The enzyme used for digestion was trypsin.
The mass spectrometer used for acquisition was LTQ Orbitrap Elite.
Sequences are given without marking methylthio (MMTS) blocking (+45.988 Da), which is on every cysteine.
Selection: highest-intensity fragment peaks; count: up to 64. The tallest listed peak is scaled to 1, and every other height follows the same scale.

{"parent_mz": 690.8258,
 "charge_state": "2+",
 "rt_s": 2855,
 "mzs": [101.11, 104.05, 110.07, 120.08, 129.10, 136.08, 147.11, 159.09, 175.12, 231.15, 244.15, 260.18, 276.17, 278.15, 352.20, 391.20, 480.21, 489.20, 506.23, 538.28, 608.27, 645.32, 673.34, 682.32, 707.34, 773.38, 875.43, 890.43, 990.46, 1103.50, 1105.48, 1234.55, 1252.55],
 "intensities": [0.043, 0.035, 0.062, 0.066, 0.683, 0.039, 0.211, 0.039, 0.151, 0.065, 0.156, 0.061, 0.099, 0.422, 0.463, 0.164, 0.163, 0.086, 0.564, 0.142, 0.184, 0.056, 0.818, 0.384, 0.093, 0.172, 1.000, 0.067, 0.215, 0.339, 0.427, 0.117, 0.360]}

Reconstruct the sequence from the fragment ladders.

Since the precursor at m/z 690.8258 has charge 2+, its neutral mass is 1379.637 Da.

Start at 19.018 (water plus a proton) and follow the y series from the C-terminus:
y1 147.11: +128.09 = K
y2 278.15: +131.04 = M
y4 480.21: +202.06 = perhaps A + M, or D + S (order unknown)
y5 608.27: +128.06 = Q
y6 707.34: +99.07 = V
y8 875.43: +168.09 = perhaps A + P (order unknown)
y9 990.46: +115.03 = D
y10 1105.48: +115.02 = D
y11 1252.55: +147.07 = F
Delta mass, final y ion to intact peptide (MH+): 128.09 = K

Start at 1.007 (a proton) and follow the b series from the N-terminus:
b2 276.17: +275.16 = perhaps F + K (order unknown)
b3 391.20: +115.03 = D
b4 506.23: +115.03 = D
b? 773.38: +267.15 = unidentified residues
b? 1103.50: +330.12 = unidentified residues
b? 1234.55: +131.05 = M
MH+ minus water minus the last b ion: 128.08 = K

These steps get as far as KFDD<gap 168.09>VQ<gap 202.06>MK, leaving the gaps open.

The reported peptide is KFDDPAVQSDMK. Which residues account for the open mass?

- PA: calculated 168.090, observed 168.09
- SD: calculated 202.059, observed 202.06
Calculated mass 1379.639 Da; observed 1379.637 Da.

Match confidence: near certain
Explained peaks: a1 (101.11), imm. M (104.05), imm. F (120.08), y1-H2O (129.10), y1 (147.11), b2 (276.17), y2 (278.15), b3 (391.20), y4 (480.21), b4-NH3 (489.20), b4 (506.23), y5 (608.27), precursor-NH3^2 (682.32), y6 (707.34), b7 (773.38), y8 (875.43), y9 (990.46), b10 (1103.50), y10 (1105.48), b11 (1234.55), y11 (1252.55)